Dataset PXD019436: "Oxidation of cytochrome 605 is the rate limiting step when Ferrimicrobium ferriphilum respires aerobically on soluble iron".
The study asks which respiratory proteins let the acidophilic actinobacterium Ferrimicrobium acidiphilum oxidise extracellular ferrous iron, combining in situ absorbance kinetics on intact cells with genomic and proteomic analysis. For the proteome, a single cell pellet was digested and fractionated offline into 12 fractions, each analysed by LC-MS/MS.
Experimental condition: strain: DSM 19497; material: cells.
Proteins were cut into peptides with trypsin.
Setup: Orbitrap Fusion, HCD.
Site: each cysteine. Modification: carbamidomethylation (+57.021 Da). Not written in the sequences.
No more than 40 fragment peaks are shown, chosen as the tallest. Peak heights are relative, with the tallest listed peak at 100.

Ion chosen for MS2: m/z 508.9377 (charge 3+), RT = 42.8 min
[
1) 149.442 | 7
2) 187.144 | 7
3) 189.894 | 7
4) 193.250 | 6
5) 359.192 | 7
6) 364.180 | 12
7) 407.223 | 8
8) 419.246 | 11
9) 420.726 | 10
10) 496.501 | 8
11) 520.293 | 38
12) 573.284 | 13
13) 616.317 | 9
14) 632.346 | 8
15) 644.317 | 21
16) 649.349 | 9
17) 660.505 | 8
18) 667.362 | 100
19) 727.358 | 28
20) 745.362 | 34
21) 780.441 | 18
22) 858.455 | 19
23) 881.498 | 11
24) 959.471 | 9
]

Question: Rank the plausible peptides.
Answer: GRN(+0.98)PFATLFTIMR
Estimated confidence: 95%

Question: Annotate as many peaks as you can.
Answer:
y5	667.362
y4	520.293
b7	745.362
b7-H2O	727.358
b6	644.317
b8	858.455
y6	780.441
b5	573.284
b7-H2O(2+)	364.180
y3	419.246
y7	881.498
b8-H2O(2+)	420.726
y5-H2O	649.349

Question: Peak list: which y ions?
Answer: y3, y4, y5, y6 and y7.

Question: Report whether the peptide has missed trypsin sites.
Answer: Yes: after R2 (1 in all).

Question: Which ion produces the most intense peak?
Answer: The peak at m/z 667.362 belongs to y5, i.e. the last 5 residues (FTIMR), charge 1+.

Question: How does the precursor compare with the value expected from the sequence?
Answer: Error in ppm: -0.4 (calculated m/z 508.9379).